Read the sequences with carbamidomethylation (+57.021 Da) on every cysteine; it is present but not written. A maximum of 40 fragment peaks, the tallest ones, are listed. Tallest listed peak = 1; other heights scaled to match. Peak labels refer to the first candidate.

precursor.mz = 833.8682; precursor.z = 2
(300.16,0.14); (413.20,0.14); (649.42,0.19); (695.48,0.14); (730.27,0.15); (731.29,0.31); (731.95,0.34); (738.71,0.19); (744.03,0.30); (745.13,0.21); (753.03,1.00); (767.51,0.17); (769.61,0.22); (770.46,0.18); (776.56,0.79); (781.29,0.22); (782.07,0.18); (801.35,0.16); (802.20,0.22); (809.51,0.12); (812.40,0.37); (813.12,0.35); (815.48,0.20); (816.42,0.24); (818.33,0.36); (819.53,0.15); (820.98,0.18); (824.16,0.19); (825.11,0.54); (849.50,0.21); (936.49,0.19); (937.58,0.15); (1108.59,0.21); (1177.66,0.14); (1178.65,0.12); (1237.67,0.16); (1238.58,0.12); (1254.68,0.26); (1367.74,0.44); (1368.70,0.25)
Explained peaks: 300.16 [y3], 413.20 [b4-NH3 or y4], 649.42 [y6], 753.03 [b14++], 767.51 [y15-H2O++], 776.56 [y15++], 801.35 [b8-NH3], 818.33 [b8], 819.53 [b8 iso1], 825.11 [parent-H2O++], 849.50 [y8], 1108.59 [y11], 1237.67 [y12], 1238.58 [y12 iso1], 1254.68 [b12], 1367.74 [b13], 1368.70 [b13 iso1]
Shortlist: {"DGKEEGSDAEHVIHGS": "99%"}
Elemental formula: C67H103N21O29 | Precursor error: -0.7 ppm | Bonds covered: 8 of 15 | Protein match: adenylate kinase (CHLRE_07g325723v5, A8JH21) | Residues: 551-566 | Organism: Chlamydomonas reinhardtii | Observed mass: 1665.722 Da

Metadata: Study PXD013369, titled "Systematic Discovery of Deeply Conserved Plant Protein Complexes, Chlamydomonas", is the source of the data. Taxon: Chlamydomonas reinhardtii. Conditions of this sample: run type: fraction series; strain: UTEX 2337 (cell wall-less); material: whole cells; extract: nuclear extract (CelLytic PN kit); method: size exclusion fractionation (BioSep-SEC-s4000), Orbitrap Fusion; fraction: 27. Digestion of the proteins employed trypsin. Fragment masses are of low resolution, good to about 0.5 m/z.